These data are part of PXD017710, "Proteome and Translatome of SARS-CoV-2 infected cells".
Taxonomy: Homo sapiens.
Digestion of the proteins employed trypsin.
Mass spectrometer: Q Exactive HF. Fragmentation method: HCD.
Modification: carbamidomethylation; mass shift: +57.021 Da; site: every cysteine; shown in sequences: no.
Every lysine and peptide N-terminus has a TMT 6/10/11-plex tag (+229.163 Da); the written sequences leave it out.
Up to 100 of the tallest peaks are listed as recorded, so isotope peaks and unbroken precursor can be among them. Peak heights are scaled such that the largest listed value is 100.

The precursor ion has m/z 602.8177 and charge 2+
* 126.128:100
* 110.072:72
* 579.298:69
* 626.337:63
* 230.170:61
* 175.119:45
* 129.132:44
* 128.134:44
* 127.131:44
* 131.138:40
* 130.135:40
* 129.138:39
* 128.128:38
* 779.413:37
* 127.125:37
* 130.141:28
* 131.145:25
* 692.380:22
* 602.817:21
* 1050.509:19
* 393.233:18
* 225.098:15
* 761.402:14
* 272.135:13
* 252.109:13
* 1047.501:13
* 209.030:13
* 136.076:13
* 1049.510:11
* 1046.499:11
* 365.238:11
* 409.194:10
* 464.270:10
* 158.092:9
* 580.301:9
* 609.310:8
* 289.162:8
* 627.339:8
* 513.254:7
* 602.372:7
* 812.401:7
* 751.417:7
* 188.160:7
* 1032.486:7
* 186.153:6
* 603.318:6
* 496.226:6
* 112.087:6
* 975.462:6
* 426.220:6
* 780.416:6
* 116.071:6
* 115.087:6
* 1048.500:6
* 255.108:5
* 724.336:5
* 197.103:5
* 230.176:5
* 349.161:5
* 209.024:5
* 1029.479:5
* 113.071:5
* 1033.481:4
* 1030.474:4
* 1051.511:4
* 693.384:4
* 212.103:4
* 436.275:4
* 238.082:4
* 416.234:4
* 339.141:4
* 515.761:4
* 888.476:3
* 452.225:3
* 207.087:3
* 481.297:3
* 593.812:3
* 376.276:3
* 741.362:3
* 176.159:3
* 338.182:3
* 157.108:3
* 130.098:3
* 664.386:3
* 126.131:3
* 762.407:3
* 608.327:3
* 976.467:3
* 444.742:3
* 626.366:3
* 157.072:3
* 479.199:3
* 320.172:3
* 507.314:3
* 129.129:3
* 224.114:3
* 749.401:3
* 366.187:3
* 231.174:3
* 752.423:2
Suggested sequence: YADLSHNR (high)
Elemental formula: C49[13C]4H82N15[15N]O16
Calculated mass: 1203.6199 Da
Cleavages seen: 7 of 7
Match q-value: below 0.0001
Measured neutral mass: 1203.621 Da
Order not shown by the fragments: none
Interpreted peaks:
126.13	tag reporter
110.07	immonium H
579.30	b3
626.34	y5
230.17	whole tag
175.12	y1
129.13	tag reporter
128.13	tag reporter
127.13	tag reporter
131.14	tag reporter
130.14	tag reporter
129.14	tag reporter
128.13	tag reporter
779.41	b5
127.13	tag reporter
130.14	tag reporter
131.15	tag reporter
692.38	b4
602.82	precursor^2+
393.23	b1
225.10	SH internal
761.40	b5-18
272.14	y2-17
252.11	HN internal
136.08	immonium Y
365.24	a1
409.19	y3-17
464.27	b2
158.09	y1-17
580.30	b3 isotope
609.31	y5-17
289.16	y2
627.34	y5 isotope
513.25	y4
812.40	y7
751.42	a5
603.32	precursor^2+ isotope
496.23	y4-17
112.09	immonium R-17
426.22	y3
780.42	b5 isotope
724.34	y6-17
197.10	SH-28 internal
693.38	b4 isotope
436.28	a2
339.14	SHN internal
515.76	b7^2+
452.23	LSHN internal
207.09	SH-18 internal
593.81	precursor-18^2+
741.36	y6
338.18	LSH internal
157.11	y1-18
664.39	a4
126.13	tag reporter
762.41	b5-18 isotope
608.33	y5-18
320.17	LSH-18 internal
129.13	tag reporter
224.11	HN-28 internal
231.17	whole tag isotope
752.42	a5 isotope